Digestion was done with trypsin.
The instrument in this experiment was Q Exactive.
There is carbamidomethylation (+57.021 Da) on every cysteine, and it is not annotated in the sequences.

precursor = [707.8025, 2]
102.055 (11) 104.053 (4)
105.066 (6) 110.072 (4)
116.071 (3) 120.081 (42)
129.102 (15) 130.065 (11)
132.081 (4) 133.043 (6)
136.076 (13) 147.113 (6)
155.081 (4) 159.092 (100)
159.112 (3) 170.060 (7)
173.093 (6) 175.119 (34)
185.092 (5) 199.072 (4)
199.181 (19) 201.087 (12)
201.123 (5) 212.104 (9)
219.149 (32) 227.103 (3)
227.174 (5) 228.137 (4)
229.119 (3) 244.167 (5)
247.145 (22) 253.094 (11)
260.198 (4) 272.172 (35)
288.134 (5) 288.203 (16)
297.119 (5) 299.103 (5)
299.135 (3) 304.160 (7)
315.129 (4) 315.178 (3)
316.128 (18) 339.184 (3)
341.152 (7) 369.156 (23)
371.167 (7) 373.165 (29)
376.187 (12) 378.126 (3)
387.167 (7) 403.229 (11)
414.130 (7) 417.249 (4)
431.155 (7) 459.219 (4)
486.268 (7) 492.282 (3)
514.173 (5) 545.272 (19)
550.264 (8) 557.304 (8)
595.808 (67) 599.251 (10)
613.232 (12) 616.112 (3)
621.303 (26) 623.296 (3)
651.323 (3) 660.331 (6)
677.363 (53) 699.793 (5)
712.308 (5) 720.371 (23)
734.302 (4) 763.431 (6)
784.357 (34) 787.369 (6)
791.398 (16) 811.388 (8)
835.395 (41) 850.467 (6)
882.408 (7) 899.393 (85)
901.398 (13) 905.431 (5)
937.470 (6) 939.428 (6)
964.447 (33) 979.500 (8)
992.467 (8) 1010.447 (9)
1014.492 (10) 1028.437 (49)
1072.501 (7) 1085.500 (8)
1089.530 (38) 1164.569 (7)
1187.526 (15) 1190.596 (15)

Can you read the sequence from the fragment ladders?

The uncharged mass of the precursor at m/z 707.8025 (2+) is 1413.590 Da.

y ions in order from the C-terminus, measured from water plus a proton (19.018):
y1 175.119: +156.101 = R
y2 304.160: +129.041 = E
y3 403.229: +99.069 = V
y4 550.264: +147.035 = M(+15.99)
y5 621.303: +71.039 = A
y7 899.393: +278.090 = a mass that would fit D + Y, or F + M, or M + M(+15.99)
y8 1028.437: +129.044 = E
From the final y ion to the full peptide (MH+): 386.16 = residues not identified by this step

b-ion series, N-terminus onward, starting at 1.007 (a proton):
b2 201.087: +200.080 = a mass that would fit A + E
b3 387.167: +186.080 = W

The steps fix (200.080 Da)WE(278.090 Da)AM(ox)VER, where a mass stands for residues that they leave open.

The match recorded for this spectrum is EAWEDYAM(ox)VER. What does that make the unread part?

200.080 = EA (calculated 200.080)
278.090 = DY (calculated 278.090)
Whole peptide: calculated 1413.587 Da, measured 1413.590.

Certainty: 99%
Interpreted peaks:
mz,ion
102.06,a1
104.05,Imm-M
136.08,Imm-Y
159.09,Imm-W
173.09,a2
175.12,y1
201.09,b2
304.16,y2
369.16,b3-18
387.17,b3
403.23,y3
431.16,int WED
486.27,y4-64
550.26,y4
557.30,y5-64
599.25,y9-17^2+
621.30,y5
720.37,y6-64
835.40,y7-64
899.39,y7
1028.44,y8